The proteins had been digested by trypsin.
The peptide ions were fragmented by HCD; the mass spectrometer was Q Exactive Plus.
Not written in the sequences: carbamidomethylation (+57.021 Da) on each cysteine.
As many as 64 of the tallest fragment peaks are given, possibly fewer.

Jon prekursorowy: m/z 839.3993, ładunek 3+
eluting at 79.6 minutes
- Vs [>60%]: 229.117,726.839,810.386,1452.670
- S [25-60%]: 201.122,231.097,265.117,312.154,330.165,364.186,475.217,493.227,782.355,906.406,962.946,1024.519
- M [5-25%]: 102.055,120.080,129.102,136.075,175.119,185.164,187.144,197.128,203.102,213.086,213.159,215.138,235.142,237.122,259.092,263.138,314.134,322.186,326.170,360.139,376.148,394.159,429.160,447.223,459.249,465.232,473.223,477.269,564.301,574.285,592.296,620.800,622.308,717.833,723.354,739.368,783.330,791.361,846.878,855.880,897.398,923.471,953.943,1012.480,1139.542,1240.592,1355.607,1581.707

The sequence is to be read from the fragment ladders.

Precursor at m/z 839.3993 and 3+, hence neutral mass 2515.176 Da.

y ladder (C-terminus first), start = water + proton (19.018):
y1 175.119: +156.101 = R
y2 322.186: +147.067 = F
y3 459.249: +137.063 = H
y4 622.308: +163.059 = Y
y5 723.354: +101.046 = T
y6 810.386: +87.032 = S
y7 923.471: +113.085 = L/I
y8 1024.519: +101.048 = T
y9 1139.542: +115.023 = D
y10 1240.592: +101.050 = T
y11 1355.607: +115.015 = D
y12 1452.670: +97.063 = P
y13 1581.707: +129.037 = E
Beyond the last y ion, up to the whole peptide (MH+): 934.48 = an unread stretch

b series (read from the N-terminus; start 1.007, a proton):
b2 229.117: +228.110 = a gap, perhaps D + L/I, or E + V, or M + P
b3 330.165: +101.048 = T
b4 493.227: +163.062 = Y
b5 592.296: +99.069 = V

Between the cleavages of b 592.296 and y 1581.707, by the precursor mass: 343.19 = an unread stretch

These steps get as far as [gap 228.110]TYV[gap 343.19]EPDTDTLSTYHFR, leaving the gaps open. I and L are not distinguished.

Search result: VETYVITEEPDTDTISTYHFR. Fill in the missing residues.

VE weighs 228.111, for the gap of 228.110.
ITE weighs 343.174, for the gap of 343.19.
Its calculated mass is 2515.175 Da, and the precursor gives 2515.176.

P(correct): 99%
What each peak is: 175.119: y1 +R | 322.186: y2 +F | 459.249: y3 +H | 622.308: y4 +Y | 723.354: y5 +T | 810.386: y6 +S | 923.471: y7 +I | 1024.519: y8 +T | 1139.542: y9 +D | 1240.592: y10 +T | 620.800: y10++ | 1355.607: y11 +D | 1452.670: y12 +P | 726.839: y12++ | 1581.707: y13 +E | 791.361: y13++ | 855.880: y14++ +E | 906.406: y15++ +T | 962.946: y16++ +I | 1012.480: y17++ +V | 229.117: b2 +VE | 330.165: b3 +T | 493.227: b4 +Y | 592.296: b5 +V | 717.833: y12-H2O++ | 782.355: y13-H2O++ | 846.878: y14-H2O++ | 897.398: y15-H2O++ | 953.943: y16-H2O++ | 312.154: b3-H2O | 475.217: b4-H2O | 574.285: b5-H2O | 201.122: a2 | 465.232: a4 | 564.301: a5 | 185.164: internal VI-CO | 187.144: internal IT-CO | 197.128: internal IT-H2O | 203.102: internal ET-CO | 213.086: internal PD | 213.159: internal VI | 215.138: internal IT | 231.097: internal ET | 235.142: internal YV-CO | 237.122: internal TY-CO | 259.092: internal EE | 263.138: internal YV | 265.117: internal TY | 314.134: internal PDT | 360.139: internal TEE | 364.186: internal TYV | 376.148: internal ETY-H2O | 394.159: internal ETY | 429.160: internal PDTD | 473.223: internal ITEE | 477.269: internal TYVI | 102.055: imm(E) | 120.080: imm(F) | 136.075: imm(Y)